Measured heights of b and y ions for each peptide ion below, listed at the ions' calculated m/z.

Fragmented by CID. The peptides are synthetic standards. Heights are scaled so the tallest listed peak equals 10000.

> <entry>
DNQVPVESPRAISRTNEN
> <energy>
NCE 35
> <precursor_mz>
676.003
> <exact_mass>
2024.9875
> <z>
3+
# Ion m/z	I(rel)	assignment
230.08	151	b2
262.10	10	y2
317.15	4	y5 2+
358.14	668	b3
376.15	7	y3
417.21	6	y7 2+
457.20	1342	b4
477.19	11	y4
530.78	17	y9 2+
554.26	49	b5
579.30	69	y10 2+
597.30	38	b11 2+
622.82	314	y11 2+
633.30	36	y5
653.33	78	b6
687.34	107	y12 2+
697.36	13	b13 2+
720.33	38	y6
736.88	83	y13 2+
775.41	15	b14 2+
782.37	52	b7
785.40	10000	y14 2+
825.93	7	b15 2+
833.41	19	y7
834.94	1570	y15 2+
869.40	22	b8
882.95	22	b16 2+
898.97	520	y16 2+
904.45	8	y8
947.47	58	b17 2+
966.45	13	b9
1060.55	4	y9
1122.55	4	b10
1157.60	3	y10

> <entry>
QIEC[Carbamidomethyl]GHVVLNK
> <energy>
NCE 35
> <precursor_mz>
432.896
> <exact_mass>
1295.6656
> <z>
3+
# Ion m/z	I(rel)	assignment
131.08	7	y2 2+
147.11	128	y1
187.62	3	y3 2+
237.16	15	y4 2+
242.15	195	b2
261.16	67	y2
286.69	76	y5 2+
355.22	586	y6 2+
363.16	84	b6 2+
371.19	431	b3
374.24	533	y3
383.73	5752	y7 2+
412.69	64	b7 2+
462.22	31	b8 2+
463.75	10000	y8 2+
473.31	644	y4
518.77	28	b9 2+
528.27	3879	y9 2+
531.22	28	b4
572.38	648	y5
575.79	420	b10 2+
584.81	308	y10 2+
709.44	34	y6
725.30	17	b6
766.46	48	y7
824.37	6	b7

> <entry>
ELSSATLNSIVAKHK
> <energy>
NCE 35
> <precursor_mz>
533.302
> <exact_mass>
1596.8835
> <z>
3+
# Ion m/z	I(rel)	assignment
206.64	8	y3 2+
242.16	173	y4 2+
243.13	268	b2
284.17	340	y2
330.17	61	b3
348.23	156	y6 2+
391.75	239	y7 2+
412.27	73	y3
417.20	126	b4
448.77	623	y8 2+
483.30	237	y4
488.24	169	b5
505.31	3430	y9 2+
555.84	10000	y10 2+
582.37	480	y5
589.28	117	b6
591.35	4084	y11 2+
634.87	5190	y12 2+
657.87	123	b13 2+
678.39	4561	y13 2+
695.46	87	y6
702.37	88	b7
726.40	379	b14 2+
734.93	133	y14 2+
782.49	22	y7
816.41	27	b8
903.44	34	b9
1016.53	19	b10
1110.66	11	y10
1186.63	15	b12

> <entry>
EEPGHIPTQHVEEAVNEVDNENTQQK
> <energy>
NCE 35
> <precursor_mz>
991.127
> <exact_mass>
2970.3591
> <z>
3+
# Ion m/z	I(rel)	assignment
332.16	68	b6 2+
356.15	74	b3
403.23	125	y3
413.17	148	b4
431.21	104	y7 2+
431.21	104	b8 2+
488.72	137	y8 2+
495.24	56	b9 2+
504.28	523	y4
538.25	125	y9 2+
550.23	749	b5
563.77	657	b10 2+
613.30	1120	b11 2+
618.32	332	y5
659.80	65	y11 2+
663.31	2585	b6
677.82	1396	b12 2+
709.33	28	y12 2+
742.34	1603	b13 2+
744.85	155	y13 2+
747.36	366	y6
760.36	341	b7
777.86	7109	b14 2+
827.40	9946	b15 2+
861.41	676	y7
861.41	676	b8
873.89	302	y15 2+
884.42	4170	b16 2+
923.43	120	y16 2+
948.94	10000	b17 2+
976.43	637	y8
998.47	608	b18 2+
1055.99	4277	y18 2+
1055.99	4277	b19 2+
1075.50	234	y9
1106.51	686	y19 2+
1126.53	224	b10
1155.04	59	y20 2+
1177.53	1235	b21 2+
1204.54	363	y10
1225.60	2389	b11
1234.55	2216	b22 2+
1285.08	1514	b23 2+
1308.62	215	y23 2+
1354.64	375	b12
1357.14	151	y24 2+
1417.66	59	y12
1421.67	70	y25 2+
1483.68	1036	b13
1488.69	20	y13
1554.72	200	b14
1617.74	32	y14
1653.79	620	b15
1746.78	13	y15
1767.83	51	b16
1896.87	22	b17
1995.94	23	b18

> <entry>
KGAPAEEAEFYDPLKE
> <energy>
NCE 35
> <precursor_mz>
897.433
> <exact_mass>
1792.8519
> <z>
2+
# Ion m/z	I(rel)	assignment
257.16	45	b3
276.16	581	y2
354.21	18	b4
389.24	181	y3
425.25	93	b5
442.21	53	b9 2+
486.29	4583	y4
515.75	105	b10 2+
554.29	282	b6
556.27	24	y9 2+
597.28	44	b11 2+
601.32	608	y5
654.79	211	b12 2+
683.34	532	b7
685.31	53	y11 2+
703.32	194	b13 2+
754.37	482	b8
759.86	295	b14 2+
764.38	540	y6
769.36	776	y13 2+
804.88	374	y14 2+
823.91	641	b15 2+
833.39	600	y15 2+
883.42	967	b9
911.45	533	y7
1030.48	933	b10
1040.49	409	y8
1111.53	571	y9
1193.55	1371	b11
1240.57	548	y10
1308.57	10000	b12
1369.62	315	y11
1405.63	176	b13
1440.65	126	y12
1518.71	2169	b14
1537.71	867	y13
1608.74	61	y14
1646.81	9	b15
1665.76	535	y15

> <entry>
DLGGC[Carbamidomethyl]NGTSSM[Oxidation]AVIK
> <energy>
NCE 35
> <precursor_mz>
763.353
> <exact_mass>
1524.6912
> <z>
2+
# Ion m/z	I(rel)	assignment
229.12	253	b2
260.20	2245	y2
286.14	216	b3
343.16	759	b4
359.27	970	y3
376.20	65	y7 2+
430.30	1267	y4
455.24	135	y9 2+
503.19	1210	b5
512.26	384	y10 2+
577.34	1173	y5
592.28	1337	y11 2+
617.23	1813	b6
620.79	2091	y12 2+
649.30	10000	y13 2+
664.37	2402	y6
674.26	1122	b7
705.84	3376	y14 2+
751.40	4268	y7
775.30	674	b8
852.45	2002	y8
862.34	384	b9
909.47	4229	y9
949.37	343	b10
1023.51	3711	y10
1096.40	315	b11
1167.44	654	b12
1183.54	898	y11
1240.57	380	y12
1266.51	1917	b13
1297.59	549	y13
1379.59	1884	b14

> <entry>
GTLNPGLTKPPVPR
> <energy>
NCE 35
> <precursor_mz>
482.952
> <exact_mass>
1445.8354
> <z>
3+
# Ion m/z	I(rel)	assignment
159.08	360	b2
175.12	4	y1
186.12	3	y3 2+
234.65	25	y4 2+
272.16	130	b3
272.17	130	y2
283.18	1412	y5 2+
347.22	136	y6 2+
371.24	9	y3
386.20	851	b4
397.75	158	y7 2+
441.76	393	b9 2+
454.29	67	y8 2+
468.29	448	y4
482.80	13	y9 2+
483.26	13	b5
531.33	3738	y10 2+
540.28	16	b6
565.35	1809	y5
588.34	6040	b12 2+
588.35	6040	y11 2+
644.89	10000	y12 2+
653.36	63	b7
693.44	32	y6
695.41	15	y13 2+
754.41	101	b8
794.49	23	y7
882.50	242	b9

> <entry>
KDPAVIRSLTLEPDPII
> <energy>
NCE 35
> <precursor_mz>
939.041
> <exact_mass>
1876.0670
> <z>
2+
# Ion m/z	I(rel)	assignment
341.18	69	b3
342.24	3254	y3
412.22	98	b4
434.26	6	b8 2+
457.27	336	y4
511.29	337	b5
541.32	222	b10 2+
554.32	6182	y5
597.86	314	b11 2+
624.37	578	b6
627.36	31	y11 2+
662.39	1320	b12 2+
683.36	2588	y6
710.91	177	b13 2+
733.43	113	y13 2+
768.43	8804	b14 2+
768.95	8804	y14 2+
780.47	810	b7
796.45	736	y7
816.95	652	b15 2+
817.48	6523	y15 2+
867.50	325	b8
873.49	10000	b16 2+
897.49	1499	y8
980.59	2007	b9
1010.58	153	y9
1081.64	2566	b10
1097.61	288	y10
1194.72	7495	b11
1253.71	964	y11
1323.76	9663	b12
1366.79	974	y12
1420.82	118	b13
1465.86	383	y13
1535.84	6553	b14
1536.90	5400	y14
1632.90	21	b15
1633.95	4346	y15
1748.98	139	y16

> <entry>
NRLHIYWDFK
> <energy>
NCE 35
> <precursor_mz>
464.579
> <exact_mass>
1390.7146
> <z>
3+
# Ion m/z	I(rel)	assignment
136.08	60	b2 2+
147.11	158	y1
192.62	8	b3 2+
205.11	26	y3 2+
261.15	437	b4 2+
271.15	69	b2
294.18	3232	y2
298.15	25	y4 2+
317.69	428	b5 2+
379.68	111	y5 2+
384.24	161	b3
399.22	583	b6 2+
409.21	80	y3
436.22	674	y6 2+
492.26	244	b7 2+
504.75	52	y7 2+
521.29	1489	b4
549.78	10000	b8 2+
561.29	71	y8 2+
595.29	501	y4
623.31	304	b9 2+
634.38	628	b5
639.34	58	y9 2+
758.35	780	y5
797.44	162	b6
871.43	121	y6
983.52	7	b7
1098.55	9	b8

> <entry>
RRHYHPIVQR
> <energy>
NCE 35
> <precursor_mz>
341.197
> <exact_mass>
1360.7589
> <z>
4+
# Ion m/z	I(rel)	assignment
152.09	66	y2 2+
157.11	336	b2 2+
175.12	899	y1
250.49	1119	y6 3+
250.80	1119	b5 3+
258.17	71	y4 2+
283.15	229	b6 3+
303.18	1022	y2
304.84	565	y7 3+
306.70	7461	y5 2+
307.17	4788	b4 2+
313.21	403	b2
320.85	1785	b7 3+
350.53	113	y8 3+
353.87	1047	b8 3+
375.70	10000	b5 2+
396.56	504	b9 3+
402.25	7822	y3
402.56	7822	y9 3+
424.23	656	b6 2+
456.76	49	y7 2+
480.77	625	b7 2+
515.33	720	y4
525.29	165	y8 2+
530.30	314	b8 2+
603.34	44	y9 2+
612.38	164	y5
613.33	67	b4

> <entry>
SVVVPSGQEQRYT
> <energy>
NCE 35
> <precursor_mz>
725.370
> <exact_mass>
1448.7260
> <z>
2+
# Ion m/z	I(rel)	assignment
283.13	141	y2
286.18	2100	b3
385.24	1787	b4
439.23	250	y3
482.30	95	b5
533.25	4260	y9 2+
567.29	308	y4
569.33	128	b6
582.79	1952	y10 2+
584.31	580	b11 2+
626.35	172	b7
632.32	1212	y11 2+
665.84	3674	b12 2+
696.33	353	y5
754.41	130	b8
824.39	117	y6
881.41	325	y7
883.45	166	b9
968.44	287	y8
1011.51	275	b10
1065.50	10000	y9
1164.56	1085	y10
1167.61	286	b11
1263.63	130	y11
1330.68	14	b12
1362.70	3	y12